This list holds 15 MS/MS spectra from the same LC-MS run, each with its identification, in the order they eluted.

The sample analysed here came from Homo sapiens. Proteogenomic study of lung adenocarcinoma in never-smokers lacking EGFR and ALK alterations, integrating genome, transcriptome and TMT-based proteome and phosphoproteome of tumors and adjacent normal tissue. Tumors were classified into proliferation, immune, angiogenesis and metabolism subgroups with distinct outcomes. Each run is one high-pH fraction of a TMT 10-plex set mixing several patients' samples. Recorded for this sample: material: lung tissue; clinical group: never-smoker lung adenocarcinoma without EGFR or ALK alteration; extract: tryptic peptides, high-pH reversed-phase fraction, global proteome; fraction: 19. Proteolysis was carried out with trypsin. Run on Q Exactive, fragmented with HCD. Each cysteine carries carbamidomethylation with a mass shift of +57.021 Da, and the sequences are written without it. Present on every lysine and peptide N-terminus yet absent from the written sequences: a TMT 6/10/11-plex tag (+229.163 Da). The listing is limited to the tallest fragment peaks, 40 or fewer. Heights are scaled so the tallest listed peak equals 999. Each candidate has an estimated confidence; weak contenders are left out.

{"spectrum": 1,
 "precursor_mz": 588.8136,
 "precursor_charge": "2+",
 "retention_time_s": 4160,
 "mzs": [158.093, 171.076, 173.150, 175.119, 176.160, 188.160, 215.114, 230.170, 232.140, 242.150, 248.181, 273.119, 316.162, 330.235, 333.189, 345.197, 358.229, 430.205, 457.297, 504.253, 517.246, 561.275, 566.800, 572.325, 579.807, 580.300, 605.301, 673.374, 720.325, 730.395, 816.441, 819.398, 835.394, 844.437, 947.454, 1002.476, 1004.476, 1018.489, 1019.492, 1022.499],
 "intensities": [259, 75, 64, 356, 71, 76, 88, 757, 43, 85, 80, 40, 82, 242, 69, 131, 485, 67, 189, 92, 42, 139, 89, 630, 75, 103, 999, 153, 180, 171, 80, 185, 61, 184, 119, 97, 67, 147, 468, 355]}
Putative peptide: QVDTGNTGR
Probability: 0.99
Molecular formula: C44[13C]4H82N15[15N]O18; Intensity explained: 72%; Bond coverage: 8 of 8
What each peak is: [(158.093, "y1-NH3"), (175.119, "y1"), (215.114, "y2-NH3"), (230.170, "intact tag"), (232.140, "y2"), (273.119, "int(TGN)"), (316.162, "y3-NH3"), (330.235, "a1"), (333.189, "y3"), (358.229, "b1"), (430.205, "y4-NH3"), (457.297, "b2"), (504.253, "y5"), (572.325, "b3"), (579.807, "parent-H2O++"), (580.300, "parent-NH3++"), (605.301, "y6"), (673.374, "b4"), (720.325, "y7"), (730.395, "b5"), (816.441, "a6"), (819.398, "y8"), (844.437, "b6")]

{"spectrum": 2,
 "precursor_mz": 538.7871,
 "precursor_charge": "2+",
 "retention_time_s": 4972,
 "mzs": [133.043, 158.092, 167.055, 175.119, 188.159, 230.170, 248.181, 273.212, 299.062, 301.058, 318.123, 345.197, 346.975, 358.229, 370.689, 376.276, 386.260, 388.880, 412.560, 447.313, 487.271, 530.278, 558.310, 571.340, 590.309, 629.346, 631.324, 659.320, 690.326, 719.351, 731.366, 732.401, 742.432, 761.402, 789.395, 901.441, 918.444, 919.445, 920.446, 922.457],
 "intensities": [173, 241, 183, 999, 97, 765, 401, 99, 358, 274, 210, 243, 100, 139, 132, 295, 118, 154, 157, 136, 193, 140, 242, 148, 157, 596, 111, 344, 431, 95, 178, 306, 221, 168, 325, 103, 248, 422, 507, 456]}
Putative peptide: QEAALCR
Probability: 0.99
Molecular formula: C41[13C]4H78N13[15N]O14S; Intensity explained: 39%; Bond coverage: 6 of 6
What each peak is: [(133.043, "imm. C(cam)"), (158.092, "y1-NH3"), (175.119, "y1"), (230.170, "intact tag"), (318.123, "y2-NH3"), (358.229, "b1"), (487.271, "b2"), (530.278, "parent-NH3++"), (558.310, "b3"), (590.309, "y5"), (629.346, "b4"), (719.351, "y6"), (742.432, "b5")]

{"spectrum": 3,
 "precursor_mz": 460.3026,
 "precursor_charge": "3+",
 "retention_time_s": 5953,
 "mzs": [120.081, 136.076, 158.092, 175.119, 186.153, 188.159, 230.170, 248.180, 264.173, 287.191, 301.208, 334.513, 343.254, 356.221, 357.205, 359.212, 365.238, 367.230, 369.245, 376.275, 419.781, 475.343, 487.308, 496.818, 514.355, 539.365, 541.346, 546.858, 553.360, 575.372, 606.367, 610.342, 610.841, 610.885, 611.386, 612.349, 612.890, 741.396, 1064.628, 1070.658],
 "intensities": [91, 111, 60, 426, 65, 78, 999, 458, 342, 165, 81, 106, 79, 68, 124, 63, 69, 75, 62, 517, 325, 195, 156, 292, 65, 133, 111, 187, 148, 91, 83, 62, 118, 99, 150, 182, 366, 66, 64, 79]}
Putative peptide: GPPKPGLVR
Probability: 0.98
Molecular formula: C58[13C]8H113N15[15N]2O14; Intensity explained: 39%; Bond coverage: 5 of 8
What each peak is: [(158.092, "y1-NH3"), (175.119, "y1"), (230.170, "intact tag"), (287.191, "b1"), (419.781, "b4++"), (496.818, "b6++"), (541.346, "y5"), (546.858, "y8++"), (553.360, "b7++")]

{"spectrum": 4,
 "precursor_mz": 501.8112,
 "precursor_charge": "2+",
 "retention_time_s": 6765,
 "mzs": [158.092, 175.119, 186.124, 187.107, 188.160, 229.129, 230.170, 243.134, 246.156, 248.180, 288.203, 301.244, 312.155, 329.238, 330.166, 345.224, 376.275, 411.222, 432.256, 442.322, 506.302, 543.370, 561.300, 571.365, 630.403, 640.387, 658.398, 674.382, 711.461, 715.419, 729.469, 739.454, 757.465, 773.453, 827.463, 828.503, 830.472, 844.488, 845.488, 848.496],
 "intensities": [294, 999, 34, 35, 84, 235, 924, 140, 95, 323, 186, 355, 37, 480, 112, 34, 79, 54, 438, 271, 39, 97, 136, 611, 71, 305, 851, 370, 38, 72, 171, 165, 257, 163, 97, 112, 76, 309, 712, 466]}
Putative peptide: VLESVAR
Probability: 0.99
Molecular formula: C41[13C]4H80N11[15N]O13; Intensity explained: 74%; Bond coverage: 6 of 6
What each peak is: [(158.092, "y1-NH3"), (175.119, "y1"), (187.107, "int(SV)"), (229.129, "y2-NH3"), (230.170, "intact tag"), (243.134, "int(LE)"), (246.156, "y2"), (301.244, "a1"), (312.155, "int(LES-H2O)"), (329.238, "b1"), (330.166, "int(LES)"), (345.224, "y3"), (432.256, "y4"), (442.322, "b2"), (543.370, "a3"), (561.300, "y5"), (571.365, "b3"), (630.403, "a4"), (640.387, "b4-H2O"), (658.398, "b4"), (674.382, "y6"), (729.469, "a5"), (739.454, "b5-H2O"), (757.465, "b5"), (828.503, "b6")]

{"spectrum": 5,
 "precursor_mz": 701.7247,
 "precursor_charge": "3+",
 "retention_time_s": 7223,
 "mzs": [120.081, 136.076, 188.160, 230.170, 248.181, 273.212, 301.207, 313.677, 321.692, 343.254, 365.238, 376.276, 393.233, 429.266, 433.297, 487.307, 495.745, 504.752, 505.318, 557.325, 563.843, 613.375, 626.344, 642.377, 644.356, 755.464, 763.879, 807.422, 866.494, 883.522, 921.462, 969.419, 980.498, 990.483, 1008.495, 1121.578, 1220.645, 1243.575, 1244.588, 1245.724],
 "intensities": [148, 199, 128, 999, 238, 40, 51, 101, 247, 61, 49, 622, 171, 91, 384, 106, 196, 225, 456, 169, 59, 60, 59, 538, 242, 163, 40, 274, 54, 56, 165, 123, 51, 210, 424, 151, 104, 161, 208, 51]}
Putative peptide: AQQSYNSIVQIHEK
Probability: 0.99
Molecular formula: C87[13C]8H153N23[15N]2O28; Intensity explained: 69%; Bond coverage: 13 of 13
What each peak is: [(136.076, "imm. Y"), (230.170, "intact tag"), (273.212, "a1"), (301.207, "b1"), (321.692, "y3++"), (376.276, "y1"), (429.266, "b2"), (487.307, "y2-H2O"), (505.318, "y2"), (557.325, "b3"), (626.344, "b4-H2O"), (642.377, "y3"), (644.356, "b4"), (755.464, "y4"), (807.422, "b5"), (866.494, "y5-NH3"), (883.522, "y5"), (921.462, "b6"), (980.498, "a7"), (990.483, "b7-H2O"), (1008.495, "b7"), (1121.578, "b8"), (1220.645, "b9")]

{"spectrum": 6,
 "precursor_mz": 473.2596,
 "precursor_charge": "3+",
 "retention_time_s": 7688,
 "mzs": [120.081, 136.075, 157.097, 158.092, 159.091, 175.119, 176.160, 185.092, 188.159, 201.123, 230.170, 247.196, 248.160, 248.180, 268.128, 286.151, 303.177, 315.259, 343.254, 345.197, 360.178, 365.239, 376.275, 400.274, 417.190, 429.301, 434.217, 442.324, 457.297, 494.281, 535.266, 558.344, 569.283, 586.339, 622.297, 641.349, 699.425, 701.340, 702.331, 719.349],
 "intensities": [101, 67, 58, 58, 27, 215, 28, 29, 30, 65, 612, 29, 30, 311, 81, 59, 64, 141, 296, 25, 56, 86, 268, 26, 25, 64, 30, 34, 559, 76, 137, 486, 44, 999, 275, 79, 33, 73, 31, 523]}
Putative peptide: INELPSTMQR
Probability: 0.99
Molecular formula: C57[13C]4H105N16[15N]O19S; Intensity explained: 77%; Bond coverage: 9 of 9
What each peak is: [(157.097, "int(PS-CO)"), (158.092, "y1-NH3"), (175.119, "y1"), (185.092, "int(PS)"), (230.170, "intact tag"), (286.151, "y2-NH3"), (303.177, "y2"), (315.259, "a1"), (343.254, "b1"), (360.178, "y6++"), (417.190, "y3-NH3"), (429.301, "a2"), (434.217, "y3"), (457.297, "b2"), (535.266, "y4"), (558.344, "a3"), (586.339, "b3"), (622.297, "y5"), (699.425, "b4"), (701.340, "y6-H2O"), (719.349, "y6")]

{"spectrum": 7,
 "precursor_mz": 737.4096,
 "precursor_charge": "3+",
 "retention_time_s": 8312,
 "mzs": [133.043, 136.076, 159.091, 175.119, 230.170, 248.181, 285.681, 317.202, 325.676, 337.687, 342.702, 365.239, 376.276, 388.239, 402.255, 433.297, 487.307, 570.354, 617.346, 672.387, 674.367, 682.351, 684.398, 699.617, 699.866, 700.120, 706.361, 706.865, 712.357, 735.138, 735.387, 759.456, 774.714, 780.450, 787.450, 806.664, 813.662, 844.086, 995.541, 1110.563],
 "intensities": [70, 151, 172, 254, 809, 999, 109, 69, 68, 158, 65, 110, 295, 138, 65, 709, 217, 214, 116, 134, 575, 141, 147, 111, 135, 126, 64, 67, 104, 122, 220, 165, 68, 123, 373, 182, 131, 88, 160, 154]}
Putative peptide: TATNGLVTLDNTNLQIHR
Probability: 0.90
Molecular formula: C91[13C]4H161N28[15N]O31; Intensity explained: 34%; Bond coverage: 8 of 17
What each peak is: [(175.119, "y1"), (230.170, "intact tag"), (402.255, "b2"), (617.346, "b4"), (674.367, "b5"), (759.456, "a6"), (780.450, "y6"), (787.450, "b6"), (995.541, "y8"), (1110.563, "y9")]

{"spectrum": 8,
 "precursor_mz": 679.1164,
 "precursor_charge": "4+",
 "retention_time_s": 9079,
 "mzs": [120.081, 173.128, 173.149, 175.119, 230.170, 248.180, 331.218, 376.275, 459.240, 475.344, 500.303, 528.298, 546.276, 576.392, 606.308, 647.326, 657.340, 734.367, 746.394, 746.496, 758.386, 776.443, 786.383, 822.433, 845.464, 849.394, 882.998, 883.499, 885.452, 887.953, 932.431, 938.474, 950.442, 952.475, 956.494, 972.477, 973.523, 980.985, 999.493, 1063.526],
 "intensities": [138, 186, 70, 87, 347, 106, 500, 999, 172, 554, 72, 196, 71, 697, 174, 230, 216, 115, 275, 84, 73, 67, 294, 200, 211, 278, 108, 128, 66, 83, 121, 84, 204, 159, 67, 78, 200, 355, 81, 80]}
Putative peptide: M(ox)SQEEVNVFRLEMEGITVK
Probability: 0.90
Molecular formula: C112[13C]8H199N27[15N]2O37S2; Intensity explained: 50%; Bond coverage: 6 of 18
What each peak is: [(120.081, "imm. F"), (230.170, "intact tag"), (376.275, "y1"), (475.344, "y2"), (528.298, "b3-CH4SO"), (576.392, "y3"), (657.340, "b4-CH4SO"), (746.496, "y5"), (776.443, "y11++"), (786.383, "b5-CH4SO"), (882.998, "y13++"), (883.499, "y13++ M+1"), (885.452, "b6-CH4SO"), (932.431, "b6-NH3"), (999.493, "b7-CH4SO")]

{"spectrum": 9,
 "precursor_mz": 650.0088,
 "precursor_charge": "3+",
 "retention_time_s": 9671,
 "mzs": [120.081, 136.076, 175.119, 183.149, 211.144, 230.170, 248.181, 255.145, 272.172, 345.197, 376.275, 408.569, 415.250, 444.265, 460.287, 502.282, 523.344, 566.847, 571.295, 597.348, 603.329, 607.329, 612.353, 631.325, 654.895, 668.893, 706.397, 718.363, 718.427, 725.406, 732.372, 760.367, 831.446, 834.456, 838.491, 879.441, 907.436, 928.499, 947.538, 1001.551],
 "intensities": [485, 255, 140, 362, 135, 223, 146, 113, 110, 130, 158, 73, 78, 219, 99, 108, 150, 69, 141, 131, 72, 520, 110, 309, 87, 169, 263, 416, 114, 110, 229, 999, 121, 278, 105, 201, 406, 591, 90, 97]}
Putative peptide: ANSEEFIPIFANNPR
Probability: 0.99
Molecular formula: C85[13C]4H135N22[15N]O26; Intensity explained: 61%; Bond coverage: 11 of 14
What each peak is: [(120.081, "imm. F"), (175.119, "y1"), (183.149, "int(IP-CO)"), (211.144, "int(IP)"), (230.170, "intact tag"), (255.145, "y2-NH3"), (272.172, "y2"), (415.250, "b2"), (502.282, "b3"), (571.295, "y5"), (603.329, "a4"), (631.325, "b4"), (718.363, "y6"), (732.372, "a5"), (760.367, "b5"), (831.446, "y7"), (879.441, "a6"), (907.436, "b6"), (928.499, "y8")]

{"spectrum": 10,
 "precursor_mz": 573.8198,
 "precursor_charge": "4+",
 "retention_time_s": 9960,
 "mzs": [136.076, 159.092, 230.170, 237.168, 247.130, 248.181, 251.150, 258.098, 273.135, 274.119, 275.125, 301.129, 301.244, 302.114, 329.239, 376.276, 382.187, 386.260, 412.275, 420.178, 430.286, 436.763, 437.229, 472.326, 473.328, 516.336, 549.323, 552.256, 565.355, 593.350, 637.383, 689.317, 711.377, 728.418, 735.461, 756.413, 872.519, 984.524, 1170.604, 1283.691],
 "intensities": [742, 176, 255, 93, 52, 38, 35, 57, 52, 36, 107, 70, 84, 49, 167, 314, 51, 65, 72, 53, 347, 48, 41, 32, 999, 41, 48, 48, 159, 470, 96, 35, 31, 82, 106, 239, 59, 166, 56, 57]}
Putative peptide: VTYYLDWIHHYVPK
Probability: 0.99
Molecular formula: C107[13C]8H164N22[15N]2O25; Intensity explained: 90%; Bond coverage: 11 of 13
What each peak is: [(136.076, "imm. Y"), (159.092, "imm. W"), (230.170, "intact tag"), (237.168, "y2++"), (247.130, "int(HH-CO)"), (251.150, "int(IH)"), (273.135, "int(HY-CO)"), (274.119, "int(DW-CO)"), (275.125, "int(HH)"), (301.129, "int(HY)"), (301.244, "a1"), (302.114, "int(DW)"), (329.239, "b1"), (376.276, "y1"), (412.275, "b2-H2O"), (430.286, "b2"), (436.763, "y5++"), (437.229, "int(WIH)"), (473.328, "y2"), (552.256, "int(DWIH)"), (565.355, "a3"), (593.350, "b3"), (728.418, "a4"), (735.461, "y4"), (756.413, "b4"), (872.519, "y5"), (984.524, "b6"), (1170.604, "b7"), (1283.691, "b8")]

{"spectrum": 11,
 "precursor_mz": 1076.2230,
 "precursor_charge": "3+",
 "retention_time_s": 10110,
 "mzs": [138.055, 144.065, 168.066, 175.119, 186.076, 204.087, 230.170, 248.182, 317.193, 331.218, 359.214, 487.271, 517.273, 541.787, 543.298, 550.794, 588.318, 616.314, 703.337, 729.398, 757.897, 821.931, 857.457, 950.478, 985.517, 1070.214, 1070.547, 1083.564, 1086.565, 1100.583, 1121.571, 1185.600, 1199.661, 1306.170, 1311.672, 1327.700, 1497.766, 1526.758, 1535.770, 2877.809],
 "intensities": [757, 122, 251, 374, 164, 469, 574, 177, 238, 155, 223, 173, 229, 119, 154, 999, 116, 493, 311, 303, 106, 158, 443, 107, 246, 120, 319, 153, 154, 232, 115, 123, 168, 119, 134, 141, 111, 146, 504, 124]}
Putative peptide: EQELQQTLQQEQSVLDQLRGEAEAAR
Probability: 0.99
Molecular formula: C131[13C]4H225N40[15N]O50; Intensity explained: 70%; Bond coverage: 15 of 25
What each peak is: [(175.119, "y1"), (230.170, "intact tag"), (317.193, "y3"), (331.218, "a1"), (359.214, "b1"), (487.271, "b2"), (517.273, "y5"), (541.787, "y10-H2O++"), (550.794, "y10++"), (588.318, "a3"), (616.314, "b3"), (703.337, "y7"), (729.398, "b4"), (757.897, "y14++"), (821.931, "y15++"), (857.457, "b5"), (950.478, "y17++"), (985.517, "b6"), (1070.214, "parent-H2O+++"), (1070.547, "parent-NH3+++"), (1083.564, "y10-NH3"), (1086.565, "b7"), (1100.583, "y10"), (1121.571, "y20++"), (1185.600, "y21++"), (1306.170, "y23++"), (1311.672, "y12-NH3"), (1327.700, "b9"), (1497.766, "y14-NH3")]

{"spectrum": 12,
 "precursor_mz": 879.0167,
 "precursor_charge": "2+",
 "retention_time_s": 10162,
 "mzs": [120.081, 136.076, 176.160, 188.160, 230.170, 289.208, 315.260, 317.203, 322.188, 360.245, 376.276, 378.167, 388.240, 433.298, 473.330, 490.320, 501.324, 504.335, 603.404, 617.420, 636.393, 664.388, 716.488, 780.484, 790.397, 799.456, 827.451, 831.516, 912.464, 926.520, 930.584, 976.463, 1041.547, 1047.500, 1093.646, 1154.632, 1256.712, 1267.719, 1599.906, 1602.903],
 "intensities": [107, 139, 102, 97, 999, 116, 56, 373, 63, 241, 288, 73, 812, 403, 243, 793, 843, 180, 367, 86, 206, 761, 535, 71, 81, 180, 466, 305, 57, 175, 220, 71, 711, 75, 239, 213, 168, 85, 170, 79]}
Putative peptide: SALYYVDLIGGK
Probability: 0.99
Molecular formula: C77[13C]8H135N15[15N]2O22; Intensity explained: 88%; Bond coverage: 11 of 11
What each peak is: [(136.076, "imm. Y"), (230.170, "intact tag"), (289.208, "a1"), (317.203, "b1"), (360.245, "a2"), (376.276, "y1"), (378.167, "int(YVD)"), (388.240, "b2"), (433.298, "y2"), (473.330, "a3"), (490.320, "y3"), (501.324, "b3"), (603.404, "y4"), (636.393, "a4"), (664.388, "b4"), (716.488, "y5"), (799.456, "a5"), (827.451, "b5"), (831.516, "y6"), (926.520, "b6"), (930.584, "y7"), (1041.547, "b7"), (1093.646, "y8"), (1154.632, "b8"), (1256.712, "y9"), (1267.719, "b9")]
Probable co-eluting peptide: IM(ox)NGEADAMSLDGGFVYIAGK (3+, m/z 878.45): y3 504.335, y4 617.420, y5 780.484, b5 790.397, b7 976.463, b8 1047.500

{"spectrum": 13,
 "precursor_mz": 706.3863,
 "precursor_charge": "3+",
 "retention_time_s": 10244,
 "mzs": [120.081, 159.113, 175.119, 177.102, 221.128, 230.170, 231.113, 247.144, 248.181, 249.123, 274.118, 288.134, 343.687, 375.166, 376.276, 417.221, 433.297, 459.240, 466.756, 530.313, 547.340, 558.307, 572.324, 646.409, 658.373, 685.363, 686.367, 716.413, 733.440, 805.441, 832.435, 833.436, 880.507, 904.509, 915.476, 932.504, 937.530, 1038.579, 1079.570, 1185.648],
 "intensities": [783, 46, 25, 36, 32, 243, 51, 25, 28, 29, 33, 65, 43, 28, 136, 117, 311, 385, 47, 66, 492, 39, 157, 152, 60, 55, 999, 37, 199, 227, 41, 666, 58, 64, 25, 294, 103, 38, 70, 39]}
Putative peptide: GGDINFVFTGFSVNGK
Probability: 0.99
Molecular formula: C92[13C]8H151N21[15N]2O27; Intensity explained: 90%; Bond coverage: 13 of 15
What each peak is: [(120.081, "imm. F"), (221.128, "int(FT-CO)"), (230.170, "intact tag"), (231.113, "int(FT-H2O)"), (247.144, "int(FV)"), (249.123, "int(FT)"), (376.276, "y1"), (433.297, "y2"), (459.240, "b3"), (530.313, "y3-NH3"), (547.340, "y3"), (572.324, "b4"), (646.409, "y4"), (658.373, "a5"), (686.367, "b5"), (716.413, "y5-NH3"), (733.440, "y5"), (805.441, "a6"), (833.436, "b6"), (880.507, "y6"), (904.509, "a7"), (915.476, "b7-NH3"), (932.504, "b7"), (937.530, "y7"), (1038.579, "y8"), (1079.570, "b8"), (1185.648, "y9")]

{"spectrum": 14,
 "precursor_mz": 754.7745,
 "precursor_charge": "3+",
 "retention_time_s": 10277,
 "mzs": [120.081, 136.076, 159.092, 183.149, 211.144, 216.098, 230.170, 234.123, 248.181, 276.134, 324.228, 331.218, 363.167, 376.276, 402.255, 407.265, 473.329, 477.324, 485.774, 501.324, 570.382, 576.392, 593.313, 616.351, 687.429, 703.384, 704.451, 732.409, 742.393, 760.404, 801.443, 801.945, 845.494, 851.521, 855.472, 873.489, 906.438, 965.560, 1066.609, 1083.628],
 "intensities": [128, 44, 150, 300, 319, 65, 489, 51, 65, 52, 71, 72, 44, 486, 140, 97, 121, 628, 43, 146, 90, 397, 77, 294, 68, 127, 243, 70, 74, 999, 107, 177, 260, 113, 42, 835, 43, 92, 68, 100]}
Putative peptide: TAVDSGIPLLTNFQVTK
Probability: 0.99
Molecular formula: C97[13C]8H174N22[15N]2O30; Intensity explained: 88%; Bond coverage: 15 of 16
What each peak is: [(120.081, "imm. F"), (183.149, "int(IP-CO)"), (211.144, "int(IP)"), (216.098, "int(TN)"), (230.170, "intact tag"), (276.134, "int(FQ)"), (324.228, "int(IPL)"), (331.218, "b1"), (363.167, "int(TNF)"), (376.276, "y1"), (402.255, "b2"), (473.329, "a3"), (477.324, "y2"), (501.324, "b3"), (576.392, "y3"), (616.351, "b4"), (687.429, "y4-NH3"), (703.384, "b5"), (704.451, "y4"), (732.409, "a6"), (742.393, "b6-H2O"), (760.404, "b6"), (845.494, "a7"), (851.521, "y5"), (855.472, "b7-H2O"), (873.489, "b7"), (965.560, "y6"), (1066.609, "y7"), (1083.628, "b9")]

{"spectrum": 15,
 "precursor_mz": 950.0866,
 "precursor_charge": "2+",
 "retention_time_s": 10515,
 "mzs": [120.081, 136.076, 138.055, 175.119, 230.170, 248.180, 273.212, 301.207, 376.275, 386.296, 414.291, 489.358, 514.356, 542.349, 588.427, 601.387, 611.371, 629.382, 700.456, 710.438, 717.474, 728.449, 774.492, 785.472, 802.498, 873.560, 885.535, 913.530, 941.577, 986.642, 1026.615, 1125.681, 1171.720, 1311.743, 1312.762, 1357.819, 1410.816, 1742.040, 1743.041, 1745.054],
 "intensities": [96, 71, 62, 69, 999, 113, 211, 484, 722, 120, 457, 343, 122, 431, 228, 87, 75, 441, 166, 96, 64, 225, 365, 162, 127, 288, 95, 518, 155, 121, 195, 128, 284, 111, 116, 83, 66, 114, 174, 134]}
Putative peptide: ALQSVGQIVGEVLK
Probability: 0.99
Molecular formula: C80[13C]8H153N19[15N]2O24; Intensity explained: 88%; Bond coverage: 13 of 13
What each peak is: [(230.170, "intact tag"), (273.212, "a1"), (301.207, "b1"), (376.275, "y1"), (386.296, "a2"), (414.291, "b2"), (489.358, "y2"), (514.356, "a3"), (542.349, "b3"), (588.427, "y3"), (601.387, "a4"), (611.371, "b4-H2O"), (629.382, "b4"), (700.456, "a5"), (710.438, "b5-H2O"), (717.474, "y4"), (728.449, "b5"), (774.492, "y5"), (785.472, "b6"), (873.560, "y6"), (885.535, "a7"), (913.530, "b7"), (941.577, "parent-NH3++"), (986.642, "y7"), (1026.615, "b8"), (1125.681, "b9"), (1171.720, "y9"), (1311.743, "b11"), (1357.819, "y11"), (1410.816, "b12")]